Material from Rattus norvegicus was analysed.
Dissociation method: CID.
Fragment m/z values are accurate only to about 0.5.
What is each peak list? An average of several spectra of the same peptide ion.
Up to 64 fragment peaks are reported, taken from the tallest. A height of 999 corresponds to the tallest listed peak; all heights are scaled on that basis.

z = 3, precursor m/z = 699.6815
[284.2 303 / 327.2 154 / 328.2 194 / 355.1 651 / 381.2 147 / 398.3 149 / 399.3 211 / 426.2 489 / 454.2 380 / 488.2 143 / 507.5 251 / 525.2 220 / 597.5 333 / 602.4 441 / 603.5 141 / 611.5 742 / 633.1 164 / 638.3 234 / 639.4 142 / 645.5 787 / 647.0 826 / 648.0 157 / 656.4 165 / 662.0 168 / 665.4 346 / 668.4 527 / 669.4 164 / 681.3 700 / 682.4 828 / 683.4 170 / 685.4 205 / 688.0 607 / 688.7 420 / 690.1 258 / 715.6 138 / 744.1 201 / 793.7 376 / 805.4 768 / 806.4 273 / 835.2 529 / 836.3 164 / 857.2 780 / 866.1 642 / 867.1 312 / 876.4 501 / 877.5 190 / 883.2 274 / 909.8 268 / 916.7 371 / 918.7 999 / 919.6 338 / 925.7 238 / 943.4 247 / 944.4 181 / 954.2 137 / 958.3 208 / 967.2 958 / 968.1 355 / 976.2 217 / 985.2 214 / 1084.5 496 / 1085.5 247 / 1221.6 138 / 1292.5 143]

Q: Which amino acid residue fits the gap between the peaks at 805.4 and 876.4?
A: The gap equals 71.0 and corresponds to alanine (A), which has a residue mass of 71.0.

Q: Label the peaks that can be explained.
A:
mz,ion
668.4,y6
805.4,y7 +H
876.4,y8 +A
507.5,y9++ +H
883.2,y15++
918.7,y16++ +A
662.0,y17+++ +F
1084.5,b9
1221.6,b10 +H
1292.5,b11 +A
647.0,b11++
715.6,b12++ +H
744.1,b13++ +G
793.7,b14++ +V
925.7,b16++ +TY
976.2,b17++ +T
602.4,b10-H2O++
611.5,b10++ or y5
638.3,b11-NH3++ or b11-H2O++
669.4,y6 iso1
806.4,y7 iso1
877.5,y8 iso1
1085.5,b9 iso1

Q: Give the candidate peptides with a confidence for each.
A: NFASRPYTFHAHGVTYTK (secure)

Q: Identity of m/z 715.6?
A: For m/z 715.6, the assignment is b12++: the first 12 residues (NFASRPYTFHAH), charge 2+.

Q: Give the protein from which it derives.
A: Ceruloplasmin (Cp, P13635), residues 111 to 128.

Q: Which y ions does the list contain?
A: y6, y7, y8, y9, y15, y16 and y17.